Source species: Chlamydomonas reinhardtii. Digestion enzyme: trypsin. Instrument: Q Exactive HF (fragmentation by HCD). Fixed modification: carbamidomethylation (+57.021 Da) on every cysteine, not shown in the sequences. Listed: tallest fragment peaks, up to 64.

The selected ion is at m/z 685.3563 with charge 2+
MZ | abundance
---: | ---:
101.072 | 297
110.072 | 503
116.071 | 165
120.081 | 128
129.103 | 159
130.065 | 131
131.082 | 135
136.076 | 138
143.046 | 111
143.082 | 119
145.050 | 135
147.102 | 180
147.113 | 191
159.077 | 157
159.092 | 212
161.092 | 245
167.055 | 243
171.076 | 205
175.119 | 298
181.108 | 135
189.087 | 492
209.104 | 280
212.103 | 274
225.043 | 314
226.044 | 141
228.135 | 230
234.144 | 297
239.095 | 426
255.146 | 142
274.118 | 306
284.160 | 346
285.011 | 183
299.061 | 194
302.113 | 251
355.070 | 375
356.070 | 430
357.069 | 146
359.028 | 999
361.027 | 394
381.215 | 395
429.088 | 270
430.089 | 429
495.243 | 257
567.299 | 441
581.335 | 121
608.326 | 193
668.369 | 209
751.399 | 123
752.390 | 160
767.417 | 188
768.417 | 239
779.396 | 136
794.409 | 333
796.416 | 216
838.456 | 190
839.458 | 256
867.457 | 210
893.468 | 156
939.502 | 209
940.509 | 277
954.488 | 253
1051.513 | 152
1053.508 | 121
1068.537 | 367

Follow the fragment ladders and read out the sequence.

Precursor m/z = 685.3563, charge = 2+, neutral mass = 1368.698 Da.

y ions: C-terminus first, starting mass water plus a proton (19.018):
y1 147.113: +128.095 = K
y2 234.144: +87.031 = S
y3 381.215: +147.071 = F
y5 581.335: +200.120 = possibly L/I + S, or T + V
y6 668.369: +87.034 = S
y7 796.416: +128.047 = Q
y8 867.457: +71.041 = A
y9 954.488: +87.031 = S
y10 1068.537: +114.049 = N
From: last y ion; to: whole peptide (MH+); difference: 301.17 = a gap of unknown composition

The steps fix <301.17>NSAQS<200.120>FSK, where a mass stands for residues that they leave open.

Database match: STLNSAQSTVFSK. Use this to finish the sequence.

301.17: STL, 301.164 by calculation
200.120: TV, 200.116 by calculation
The peptide's calculated mass is 1368.689 Da.

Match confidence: near certain, 99%
Matched peaks: 147.113 -> y1, 234.144 -> y2, 381.215 -> y3, 581.335 -> y5, 668.369 -> y6, 796.416 -> y7, 867.457 -> y8, 954.488 -> y9, 1068.537 -> y10, 189.087 -> b2, 129.103 -> y1-H2O, 779.396 -> y7-NH3, 1051.513 -> y10-NH3, 171.076 -> b2-H2O, 284.160 -> b3-H2O, 161.092 -> a2, 101.072 -> Q immonium, 120.081 -> F immonium
Probably mixed in: DWQTASLPASHR [z=2] - 175.119 -> y1, 302.113 -> b2, 567.299 -> y5, 767.417 -> y7, 838.456 -> y8, 939.502 -> y9